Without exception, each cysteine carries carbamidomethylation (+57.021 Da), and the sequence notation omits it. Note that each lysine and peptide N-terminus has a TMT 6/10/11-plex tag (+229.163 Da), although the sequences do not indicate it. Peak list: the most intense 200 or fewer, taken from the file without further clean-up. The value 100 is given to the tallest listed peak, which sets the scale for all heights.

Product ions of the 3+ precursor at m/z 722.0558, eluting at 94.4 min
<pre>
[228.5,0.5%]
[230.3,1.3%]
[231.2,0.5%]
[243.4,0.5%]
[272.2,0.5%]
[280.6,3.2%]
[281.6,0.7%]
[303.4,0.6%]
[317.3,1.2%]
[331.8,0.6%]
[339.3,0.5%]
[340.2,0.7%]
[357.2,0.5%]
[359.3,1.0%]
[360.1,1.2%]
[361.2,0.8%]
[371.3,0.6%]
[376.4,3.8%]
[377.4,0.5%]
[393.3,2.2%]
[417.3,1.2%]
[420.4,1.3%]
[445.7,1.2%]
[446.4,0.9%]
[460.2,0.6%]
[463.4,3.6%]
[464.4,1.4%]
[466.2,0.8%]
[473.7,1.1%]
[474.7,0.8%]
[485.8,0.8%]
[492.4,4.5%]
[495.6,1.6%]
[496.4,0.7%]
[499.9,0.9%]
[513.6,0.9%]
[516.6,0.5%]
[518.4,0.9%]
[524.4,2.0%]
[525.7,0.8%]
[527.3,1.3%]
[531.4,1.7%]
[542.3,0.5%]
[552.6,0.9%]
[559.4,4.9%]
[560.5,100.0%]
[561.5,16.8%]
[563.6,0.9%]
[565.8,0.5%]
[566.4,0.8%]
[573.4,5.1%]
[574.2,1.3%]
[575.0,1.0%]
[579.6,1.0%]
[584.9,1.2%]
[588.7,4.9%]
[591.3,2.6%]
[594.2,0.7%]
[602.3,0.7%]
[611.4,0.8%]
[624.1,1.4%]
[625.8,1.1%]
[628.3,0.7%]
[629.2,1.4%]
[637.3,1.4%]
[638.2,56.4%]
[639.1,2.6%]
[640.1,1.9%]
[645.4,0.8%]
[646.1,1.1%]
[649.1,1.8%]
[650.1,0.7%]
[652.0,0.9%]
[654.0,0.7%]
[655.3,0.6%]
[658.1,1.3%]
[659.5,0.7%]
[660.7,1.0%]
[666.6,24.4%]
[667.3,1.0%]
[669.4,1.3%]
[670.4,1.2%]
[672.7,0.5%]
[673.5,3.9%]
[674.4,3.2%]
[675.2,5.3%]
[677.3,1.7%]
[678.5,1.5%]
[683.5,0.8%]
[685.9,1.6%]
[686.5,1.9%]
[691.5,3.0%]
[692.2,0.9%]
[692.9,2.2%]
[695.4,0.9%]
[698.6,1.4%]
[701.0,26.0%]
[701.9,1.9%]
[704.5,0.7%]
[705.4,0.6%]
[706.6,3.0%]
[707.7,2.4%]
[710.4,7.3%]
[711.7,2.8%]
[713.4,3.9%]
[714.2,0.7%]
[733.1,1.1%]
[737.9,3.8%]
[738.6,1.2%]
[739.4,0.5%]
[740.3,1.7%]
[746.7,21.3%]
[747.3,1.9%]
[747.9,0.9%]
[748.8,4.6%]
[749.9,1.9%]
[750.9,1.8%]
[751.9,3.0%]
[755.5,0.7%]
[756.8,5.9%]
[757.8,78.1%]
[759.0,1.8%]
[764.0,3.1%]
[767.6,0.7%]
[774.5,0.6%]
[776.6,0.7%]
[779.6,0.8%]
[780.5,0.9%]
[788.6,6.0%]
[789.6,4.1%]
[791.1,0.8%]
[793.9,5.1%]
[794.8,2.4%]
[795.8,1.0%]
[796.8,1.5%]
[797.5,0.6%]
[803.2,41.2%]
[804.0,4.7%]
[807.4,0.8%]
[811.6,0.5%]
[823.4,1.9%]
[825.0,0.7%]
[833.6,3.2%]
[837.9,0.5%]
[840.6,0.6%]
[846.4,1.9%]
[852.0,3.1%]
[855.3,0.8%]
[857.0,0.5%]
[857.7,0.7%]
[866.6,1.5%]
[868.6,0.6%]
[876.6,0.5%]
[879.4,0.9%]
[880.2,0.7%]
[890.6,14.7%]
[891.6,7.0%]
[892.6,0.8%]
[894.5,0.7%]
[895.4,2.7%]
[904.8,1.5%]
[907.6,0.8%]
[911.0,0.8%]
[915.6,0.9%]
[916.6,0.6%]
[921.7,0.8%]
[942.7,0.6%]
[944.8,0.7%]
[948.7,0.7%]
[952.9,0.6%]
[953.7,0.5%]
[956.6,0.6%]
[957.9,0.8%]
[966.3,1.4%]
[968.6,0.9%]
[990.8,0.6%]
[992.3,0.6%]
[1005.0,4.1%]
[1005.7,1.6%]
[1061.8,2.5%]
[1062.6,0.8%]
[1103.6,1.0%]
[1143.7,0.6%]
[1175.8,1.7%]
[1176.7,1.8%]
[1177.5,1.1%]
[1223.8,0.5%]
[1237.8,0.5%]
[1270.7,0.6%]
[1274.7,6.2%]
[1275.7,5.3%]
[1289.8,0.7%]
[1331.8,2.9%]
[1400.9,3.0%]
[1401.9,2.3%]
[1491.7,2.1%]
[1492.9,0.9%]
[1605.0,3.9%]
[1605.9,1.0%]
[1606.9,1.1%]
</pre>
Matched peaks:
mz,ion
376.4,y1 +K
463.4,y2 +S
560.5,y3 +P
673.5,y4 +I
833.6,y5 +C
890.6,y6 +G
573.4,b3 +ETL
788.6,b6 +GGT
1061.8,b8 +CL
1274.7,b10 +NV
638.2,b10^2
1331.8,b11 +G
666.6,b11^2
1491.7,b12 +C
746.7,b12^2
1605.0,b13 +I
803.2,b13^2
793.9,b13-H2O^2
377.4,y1 isotope
464.4,y2 isotope
561.5,y3 isotope
891.6,y6 isotope
1062.6,b8 isotope
1275.7,b10 isotope
1492.9,b12 isotope
1605.9,b13 isotope
Putative peptide: ETLGGTCLNVGCIPSK
ID confidence: 99%
Mods: only the fixed ones | Elemental formula: C86[13C]8H160N22[15N]2O29S2 | Theoretical neutral mass: 2163.1434 Da | Precursor mass error: +1.0 ppm | Backbone bonds with an ion: 9 of 15 | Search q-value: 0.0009 | Taxon: Mus musculus | Precursor neutral mass: 2163.146 Da | Specificity: one end was not made by the enzyme

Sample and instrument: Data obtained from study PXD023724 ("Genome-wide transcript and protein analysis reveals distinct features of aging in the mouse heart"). Sample from Mus musculus. The sample: strain: Diversity Outbred; material: heart; mixed in run: 10 mice of ages 6, 12 and 18 months, both sexes. The proteins were cleaved with trypsin. The instrument in this experiment was Orbitrap Fusion; ions were fragmented by CID. MS2 resolution: low (0.5 m/z tolerance).